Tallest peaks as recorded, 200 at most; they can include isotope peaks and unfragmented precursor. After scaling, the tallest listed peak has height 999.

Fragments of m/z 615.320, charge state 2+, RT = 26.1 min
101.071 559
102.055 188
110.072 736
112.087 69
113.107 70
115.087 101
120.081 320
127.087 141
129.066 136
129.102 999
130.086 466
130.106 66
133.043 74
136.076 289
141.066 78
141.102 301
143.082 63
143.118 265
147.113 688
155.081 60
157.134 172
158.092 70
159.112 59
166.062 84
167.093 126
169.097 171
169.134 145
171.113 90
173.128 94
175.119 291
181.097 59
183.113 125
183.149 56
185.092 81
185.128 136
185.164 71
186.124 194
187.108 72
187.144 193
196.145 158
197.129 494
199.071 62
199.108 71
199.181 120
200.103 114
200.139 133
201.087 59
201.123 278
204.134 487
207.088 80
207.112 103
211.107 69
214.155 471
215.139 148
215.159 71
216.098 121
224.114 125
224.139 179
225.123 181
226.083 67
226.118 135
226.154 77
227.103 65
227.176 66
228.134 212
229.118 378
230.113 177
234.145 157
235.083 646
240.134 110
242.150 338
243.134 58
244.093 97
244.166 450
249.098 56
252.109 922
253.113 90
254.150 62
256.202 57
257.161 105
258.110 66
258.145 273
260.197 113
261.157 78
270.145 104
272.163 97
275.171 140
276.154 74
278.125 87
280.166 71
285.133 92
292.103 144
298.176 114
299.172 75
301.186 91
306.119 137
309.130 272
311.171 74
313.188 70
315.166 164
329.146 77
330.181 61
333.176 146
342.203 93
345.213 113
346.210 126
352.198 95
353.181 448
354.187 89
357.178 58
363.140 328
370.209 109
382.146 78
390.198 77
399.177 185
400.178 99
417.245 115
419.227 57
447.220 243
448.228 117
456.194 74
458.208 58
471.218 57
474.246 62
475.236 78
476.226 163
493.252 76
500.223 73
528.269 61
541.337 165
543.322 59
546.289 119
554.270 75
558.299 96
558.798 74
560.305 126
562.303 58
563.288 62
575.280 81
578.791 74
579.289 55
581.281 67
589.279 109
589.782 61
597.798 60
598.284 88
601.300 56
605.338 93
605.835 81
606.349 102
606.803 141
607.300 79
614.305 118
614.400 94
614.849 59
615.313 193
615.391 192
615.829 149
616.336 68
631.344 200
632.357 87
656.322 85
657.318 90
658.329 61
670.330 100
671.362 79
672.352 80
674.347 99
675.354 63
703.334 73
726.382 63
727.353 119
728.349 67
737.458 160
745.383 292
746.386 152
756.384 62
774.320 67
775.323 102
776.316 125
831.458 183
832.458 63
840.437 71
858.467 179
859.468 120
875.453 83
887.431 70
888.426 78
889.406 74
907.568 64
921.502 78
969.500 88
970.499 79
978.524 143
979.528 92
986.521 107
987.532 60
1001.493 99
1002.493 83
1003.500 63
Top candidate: NHFTVALNE(+57.02)K (likely)
Measured neutral mass: 1228.625 Da
Peak labels:
mz,ion
129.102,y1-18
252.109,b2
110.072,imm(H)
147.113,y1
235.083,b2-17
130.086,y1-17
120.081,imm(F)
447.220,y3
631.344,y5
615.313,precursor^2
399.177,b3
831.458,y7
315.166,y2-18
333.176,y2
978.524,y8
606.803,precursor-17^2
560.305,y4
224.114,a2
670.330,b6
400.178,b3 M+1
272.163,int TVA
558.299,y9^2
979.528,y8 M+1
253.113,b2 M+1
607.300,precursor-17^2 M+1
299.172,int ALN
558.798,y9^2 M+1
500.223,b4
581.281,b5-18
130.106,y1-18 M+1
832.458,y7 M+1
254.150,int TVA-18
419.227,int FTVA

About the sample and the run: Species in the dataset: Homo sapiens and Mus musculus. Conditions of this sample: strain: 4T1 (breast cancer cell line); material: exosomes from cell culture supernatant; extract: sequential ultracentrifugation, tryptic digest. Proteins were subjected to digestion with trypsin. Which fragmentation method? HCD.